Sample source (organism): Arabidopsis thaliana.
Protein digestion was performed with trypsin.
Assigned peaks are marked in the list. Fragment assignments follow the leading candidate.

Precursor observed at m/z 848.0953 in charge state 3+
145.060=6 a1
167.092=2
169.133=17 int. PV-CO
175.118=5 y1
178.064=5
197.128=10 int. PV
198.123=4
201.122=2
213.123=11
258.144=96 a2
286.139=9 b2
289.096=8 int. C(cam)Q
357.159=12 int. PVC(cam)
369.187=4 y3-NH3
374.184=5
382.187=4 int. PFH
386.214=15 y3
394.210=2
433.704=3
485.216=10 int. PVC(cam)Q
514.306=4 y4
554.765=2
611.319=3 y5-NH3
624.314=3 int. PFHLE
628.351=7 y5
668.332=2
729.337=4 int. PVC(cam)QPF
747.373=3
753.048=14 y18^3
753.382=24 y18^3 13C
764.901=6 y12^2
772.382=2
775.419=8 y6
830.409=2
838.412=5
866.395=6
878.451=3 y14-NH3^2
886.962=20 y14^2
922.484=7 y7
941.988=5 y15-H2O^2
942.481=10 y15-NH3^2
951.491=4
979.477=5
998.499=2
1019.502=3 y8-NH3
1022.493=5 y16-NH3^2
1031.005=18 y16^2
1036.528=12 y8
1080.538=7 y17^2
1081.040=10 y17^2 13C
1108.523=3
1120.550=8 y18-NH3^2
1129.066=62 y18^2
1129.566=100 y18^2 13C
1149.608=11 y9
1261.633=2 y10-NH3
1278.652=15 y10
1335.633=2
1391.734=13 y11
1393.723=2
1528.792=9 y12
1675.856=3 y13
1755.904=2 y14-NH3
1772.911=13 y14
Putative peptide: (cam)-DIPVC(cam)QPFHLELNFFNKPNR
P(correct): 60%
Other candidates: D(cam)IPVC(cam)QPFHLELNFFNKPNR [10%]
The doubt is over which residue is modified.